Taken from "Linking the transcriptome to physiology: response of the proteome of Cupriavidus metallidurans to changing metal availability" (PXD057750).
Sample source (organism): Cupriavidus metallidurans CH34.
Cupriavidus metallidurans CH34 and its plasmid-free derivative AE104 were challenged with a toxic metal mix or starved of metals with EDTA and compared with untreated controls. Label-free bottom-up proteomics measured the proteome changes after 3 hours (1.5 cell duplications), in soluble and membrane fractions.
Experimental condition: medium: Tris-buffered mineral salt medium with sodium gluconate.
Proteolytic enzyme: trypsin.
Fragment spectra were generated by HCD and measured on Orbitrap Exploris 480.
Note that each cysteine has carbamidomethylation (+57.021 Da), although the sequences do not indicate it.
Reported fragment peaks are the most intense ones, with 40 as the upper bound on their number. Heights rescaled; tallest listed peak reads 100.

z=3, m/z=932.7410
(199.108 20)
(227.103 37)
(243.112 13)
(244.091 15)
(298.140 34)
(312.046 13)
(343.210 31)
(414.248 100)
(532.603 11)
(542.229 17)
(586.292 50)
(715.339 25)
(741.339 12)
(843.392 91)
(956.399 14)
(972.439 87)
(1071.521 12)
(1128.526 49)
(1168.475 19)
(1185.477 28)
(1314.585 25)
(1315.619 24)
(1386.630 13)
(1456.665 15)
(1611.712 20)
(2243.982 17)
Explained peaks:
343.210 → y(3) +PAR
414.248 → y(4) +A
586.292 → y(6) +GD
715.339 → y(7) +E
843.392 → y(9) +GA
972.439 → y(10) +E
1071.521 → y(11) +V
1128.526 → y(12) +G
1314.585 → y(14) +GE
1611.712 → y(17) +PEA
243.112 → b(3) +GGQ
542.229 → b(7)
1185.477 → b(14)
1168.475 → b(14)-17
199.108 → internal EP-28
227.103 → internal EP
244.091 → internal NE
298.140 → internal PEA
Possible sequences:
1. GGQGGQGGQSGANEPEAGEGVEGAEGDAPAR | 90%
Mods: none
Chemical formula: C109H170N38O49
Calculated mass: 2795.1979 Da
Mass error: +1.2 ppm
Backbone bonds with an ion: 12 of 30
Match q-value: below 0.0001
From protein: Poly(A) polymerase I (pcnB, Q1LJ89)
Residues: 460-490
Protein's organism: Cupriavidus metallidurans
Residues whose order the peaks leave open: G1-Q3, G4-G7, G8-E14, P15-A17, G18-E19, G23-A24, G26-D27, P29-R31